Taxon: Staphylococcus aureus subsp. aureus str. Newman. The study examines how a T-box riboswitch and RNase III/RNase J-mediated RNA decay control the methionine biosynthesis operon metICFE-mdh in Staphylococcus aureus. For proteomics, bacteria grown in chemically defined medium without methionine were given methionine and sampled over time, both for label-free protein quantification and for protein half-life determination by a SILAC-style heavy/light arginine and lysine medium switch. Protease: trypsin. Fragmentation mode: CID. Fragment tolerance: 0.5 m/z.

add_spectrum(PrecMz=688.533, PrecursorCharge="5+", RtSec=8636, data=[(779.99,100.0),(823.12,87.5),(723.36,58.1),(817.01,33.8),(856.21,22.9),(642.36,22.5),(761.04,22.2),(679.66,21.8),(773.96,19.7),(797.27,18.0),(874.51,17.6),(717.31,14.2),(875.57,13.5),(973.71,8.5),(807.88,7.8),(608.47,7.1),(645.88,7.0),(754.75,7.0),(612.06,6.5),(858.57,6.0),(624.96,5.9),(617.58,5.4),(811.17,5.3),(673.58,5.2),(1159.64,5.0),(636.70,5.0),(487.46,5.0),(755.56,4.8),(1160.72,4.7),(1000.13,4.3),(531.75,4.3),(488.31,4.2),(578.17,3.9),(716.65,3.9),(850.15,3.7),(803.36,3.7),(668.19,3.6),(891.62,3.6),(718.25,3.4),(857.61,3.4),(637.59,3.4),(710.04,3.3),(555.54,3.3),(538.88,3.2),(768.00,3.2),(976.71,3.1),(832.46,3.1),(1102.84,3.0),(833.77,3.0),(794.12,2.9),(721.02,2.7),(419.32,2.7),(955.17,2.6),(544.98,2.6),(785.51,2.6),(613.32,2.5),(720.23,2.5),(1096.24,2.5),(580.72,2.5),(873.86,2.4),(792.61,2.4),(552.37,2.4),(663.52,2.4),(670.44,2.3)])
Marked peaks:
419.32 → y3
679.66 → y18^3
717.31 → y19-H2O^3
723.36 → y19^3
761.04 → y20^3
773.96 → y21-H2O^3
779.99 → y21^3
817.01 → y22-H2O^3
823.12 → y22^3
874.51 → b8
973.71 → b9
1159.64 → b11
Proposed sequence: VLNDDFGLVEGLMTTIHAYTGDQNTQDAPHR(+10) 0.90
Monoisotopic mass: 3437.6186 Da; Backbone bonds with an ion: 7 of 30; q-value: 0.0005